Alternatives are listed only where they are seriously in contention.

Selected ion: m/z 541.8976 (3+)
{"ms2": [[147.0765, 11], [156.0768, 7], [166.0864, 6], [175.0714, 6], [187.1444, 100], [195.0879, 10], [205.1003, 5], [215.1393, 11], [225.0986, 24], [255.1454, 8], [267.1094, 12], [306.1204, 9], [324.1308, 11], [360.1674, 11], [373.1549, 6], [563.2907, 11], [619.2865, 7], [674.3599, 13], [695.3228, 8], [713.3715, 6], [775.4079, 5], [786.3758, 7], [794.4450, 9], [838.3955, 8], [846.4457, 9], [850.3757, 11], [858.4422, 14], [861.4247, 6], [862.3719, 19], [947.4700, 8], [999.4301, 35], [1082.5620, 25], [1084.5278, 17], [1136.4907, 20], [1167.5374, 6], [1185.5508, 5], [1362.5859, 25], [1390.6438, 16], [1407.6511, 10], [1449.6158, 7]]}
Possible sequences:
1. SSSPEHHNEEREW - 0.99
Calculated mass: 1622.6710 Da
Precursor error: +0.0 ppm
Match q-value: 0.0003
Protein match: Nucleolar pre-ribosomal-associated protein 1 C-terminal domain-containing protein (urb-1, O16515)
Order not fixed by the main ion series: P4-E5, N8-E9, E10-E12
Annotated peaks: 999.4301 is y7; 1362.5859 is y10; 1136.4907 is y8; 862.3719 is y6; 147.0765 is a2; 1449.6158 is y11; 619.2865 is y4; 175.0714 is b2; 205.1003 is y1

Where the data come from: This one is from Caenorhabditis elegans. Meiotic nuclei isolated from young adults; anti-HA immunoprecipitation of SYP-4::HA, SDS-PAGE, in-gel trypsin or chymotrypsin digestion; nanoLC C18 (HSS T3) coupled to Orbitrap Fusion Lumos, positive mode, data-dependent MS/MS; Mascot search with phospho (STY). Sample conditions: strain: syp-4::ha(ie29); gfp::cosa-1(meIs8); genotype: HA-tagged SYP-4, GFP-tagged COSA-1; material: meiotic nuclei from germline; time: young adult (48 hours after L1); medium: peptone-enriched nematode growth medium with E. coli OP50; treatment: bait: anti-HA antibody (SYP-4::HA); extract: anti-HA immunoprecipitation, in-gel digestion. Peptides were generated by digestion with chymotrypsin.